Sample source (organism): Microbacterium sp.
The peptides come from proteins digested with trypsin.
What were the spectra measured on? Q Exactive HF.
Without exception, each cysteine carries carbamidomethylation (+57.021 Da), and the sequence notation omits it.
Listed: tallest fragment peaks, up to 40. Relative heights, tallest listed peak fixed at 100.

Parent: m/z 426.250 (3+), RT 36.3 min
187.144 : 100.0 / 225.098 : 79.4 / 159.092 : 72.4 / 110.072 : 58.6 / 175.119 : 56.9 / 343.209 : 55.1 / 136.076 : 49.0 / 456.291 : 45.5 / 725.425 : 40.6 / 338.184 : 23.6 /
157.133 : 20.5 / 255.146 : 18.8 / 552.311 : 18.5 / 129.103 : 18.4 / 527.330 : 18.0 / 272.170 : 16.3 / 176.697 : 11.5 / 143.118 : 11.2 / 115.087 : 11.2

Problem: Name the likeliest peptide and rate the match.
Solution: TLSHLPTAIAPR
Confidence in the match: 99%

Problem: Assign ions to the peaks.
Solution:
175.12: y1
272.17: y2
343.21: y3
456.29: y4
527.33: y5
725.43: y7
552.31: b5
255.15: y2-NH3
187.14: a2
225.10: internal SH
338.18: internal LSH
110.07: imm H

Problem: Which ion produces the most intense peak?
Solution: Identity of m/z 187.144: a2 - the first 2 residues (TL), charge 1+, minus CO.

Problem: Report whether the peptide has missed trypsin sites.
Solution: No missed sites.

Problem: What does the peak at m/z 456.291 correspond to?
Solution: m/z 456.291 is y4: the last 4 residues (IAPR), charge 1+.

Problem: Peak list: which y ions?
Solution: y1, y2, y3, y4, y5 and y7.